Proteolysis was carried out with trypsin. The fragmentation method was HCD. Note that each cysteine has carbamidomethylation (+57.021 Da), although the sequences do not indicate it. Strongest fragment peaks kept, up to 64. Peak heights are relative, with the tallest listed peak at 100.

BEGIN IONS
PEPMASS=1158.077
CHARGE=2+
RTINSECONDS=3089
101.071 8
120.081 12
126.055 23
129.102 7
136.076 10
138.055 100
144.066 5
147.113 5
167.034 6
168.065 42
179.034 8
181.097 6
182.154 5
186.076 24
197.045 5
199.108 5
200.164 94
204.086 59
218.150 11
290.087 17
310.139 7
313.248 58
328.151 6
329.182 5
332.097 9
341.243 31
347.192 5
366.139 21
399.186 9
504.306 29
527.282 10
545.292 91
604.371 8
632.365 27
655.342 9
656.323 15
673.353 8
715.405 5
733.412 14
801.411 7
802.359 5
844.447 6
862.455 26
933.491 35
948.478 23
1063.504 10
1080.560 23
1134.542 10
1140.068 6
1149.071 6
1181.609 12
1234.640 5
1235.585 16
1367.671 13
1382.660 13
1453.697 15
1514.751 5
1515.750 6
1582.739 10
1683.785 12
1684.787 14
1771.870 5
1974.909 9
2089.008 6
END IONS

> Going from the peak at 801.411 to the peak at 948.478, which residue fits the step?
The match is phenylalanine (F): gap 147.067, residue mass 147.068.

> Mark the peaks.
147.113 y(1) +K
218.150 y(2) +A
347.192 y(3) +E
545.292 y(5) +PT
673.353 y(6) +Q
801.411 y(7) +Q
948.478 y(8) +F
1063.504 y(9) +D
1134.542 y(10) +A
1235.585 y(11) +T
1382.660 y(12) +F
1453.697 y(13) +A
1582.739 y(14) +E
1683.785 y(15) +T
1974.909 y(17) +YQ
1080.560 b(9)
1181.609 b(10) +T
1367.671 b(12) +AD
129.102 y(1)-18
329.182 y(3)-18
527.282 y(5)-18
655.342 y(6)-18
656.323 y(6)-17
1149.071 p-18^2
181.097 int PT-18
199.108 int PT
310.139 int PTE-18
328.151 int PTE
399.186 int PTEA
101.071 Q immonium
120.081 F immonium
136.076 Y immonium
1684.787 y(15) M+1

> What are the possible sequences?
RALYQTEAFTADFQQPTEAK (90%)

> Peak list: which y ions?
y1, y2, y3, y5, y6, y7, y8, y9, y10, y11, y12, y13, y14, y15 and y17.

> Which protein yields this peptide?
Serine protease inhibitor A3K (Serpina3k, P07759), residues 157 to 176.

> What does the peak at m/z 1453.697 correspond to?
mz=1453.697; ion=y(13); description=the last 13 residues (AFTADFQQPTEAK), charge 1+

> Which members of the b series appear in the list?
b9, b10 and b12.